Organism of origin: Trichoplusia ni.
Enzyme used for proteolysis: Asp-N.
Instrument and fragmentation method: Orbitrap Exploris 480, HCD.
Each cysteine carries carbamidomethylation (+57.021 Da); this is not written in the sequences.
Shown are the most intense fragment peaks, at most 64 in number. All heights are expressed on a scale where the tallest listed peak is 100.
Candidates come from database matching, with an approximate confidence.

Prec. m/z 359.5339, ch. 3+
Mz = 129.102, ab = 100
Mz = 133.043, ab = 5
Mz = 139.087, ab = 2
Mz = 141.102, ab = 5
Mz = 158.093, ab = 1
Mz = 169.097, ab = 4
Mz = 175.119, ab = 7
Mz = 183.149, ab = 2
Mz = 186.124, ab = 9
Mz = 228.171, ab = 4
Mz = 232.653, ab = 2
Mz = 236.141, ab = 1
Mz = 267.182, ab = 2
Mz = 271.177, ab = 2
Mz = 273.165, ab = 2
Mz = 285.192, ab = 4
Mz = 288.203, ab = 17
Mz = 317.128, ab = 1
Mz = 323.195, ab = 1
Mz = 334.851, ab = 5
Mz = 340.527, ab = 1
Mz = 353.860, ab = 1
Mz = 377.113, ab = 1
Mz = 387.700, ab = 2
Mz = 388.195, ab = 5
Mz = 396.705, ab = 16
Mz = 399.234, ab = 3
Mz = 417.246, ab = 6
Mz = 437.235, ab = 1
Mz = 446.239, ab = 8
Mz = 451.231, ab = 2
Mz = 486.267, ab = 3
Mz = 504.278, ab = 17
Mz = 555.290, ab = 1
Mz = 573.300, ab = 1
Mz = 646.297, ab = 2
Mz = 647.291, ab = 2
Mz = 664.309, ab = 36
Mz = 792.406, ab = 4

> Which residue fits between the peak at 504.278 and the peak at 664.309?
A residue mass of 160.031, that of cysteine (C) with carbamidomethylation, matches the observed gap of 160.031.

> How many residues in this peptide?
Its length is 9 residues.

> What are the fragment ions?
| m/z | ion |
|---|---|
| 175.119 | y1 |
| 288.203 | y2 |
| 417.246 | y3 |
| 504.278 | y4 |
| 664.309 | y5 |
| 792.406 | y6 |
| 396.705 | y6^2+ |
| 446.239 | y7^2+ |
| 340.527 | y8^3+ |
| 186.124 | b2 |
| 285.192 | b3 |
| 158.093 | y1-NH3 |
| 271.177 | y2-NH3 |
| 399.234 | y3-H2O |
| 486.267 | y4-H2O |
| 646.297 | y5-H2O |
| 387.700 | y6-H2O^2+ |
| 388.195 | y6-NH3^2+ |
| 437.235 | y7-H2O^2+ |
| 169.097 | b2-NH3 |
| 267.182 | b3-H2O |
| 353.860 | prec-NH3^3+ |
| 228.171 | internal-KV |
| 377.113 | internal-CSE |
| 133.043 | Imm-C(cam) |

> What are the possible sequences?
GKVKCSELR - almost certain